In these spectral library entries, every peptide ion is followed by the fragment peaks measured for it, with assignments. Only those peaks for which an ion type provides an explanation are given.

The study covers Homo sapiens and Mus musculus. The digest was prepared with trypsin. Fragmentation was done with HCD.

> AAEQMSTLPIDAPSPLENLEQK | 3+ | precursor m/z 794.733
1154.60 (1000) = y10
970.52 (853) = y8
326.17 (680) = PID internal
485.76 (561) = y8^2
814.37 (364) = b8-H2O
577.81 (350) = y10^2
1057.55 (329) = y9
832.38 (256) = b8
760.38 (239) = y6
631.34 (209) = y5
1340.67 (199) = y12
397.21 (198) = PIDA internal
129.10 (168) = y1-H2O
531.22 (167) = b5
147.11 (162) = y1
143.08 (143) = b2
1225.64 (139) = y11
125.07 (131) = b2-H2O
1136.58 (119) = y10-H2O
400.18 (114) = b4
115.09 (106) = a2
873.46 (105) = y7
Est. probability: 0.99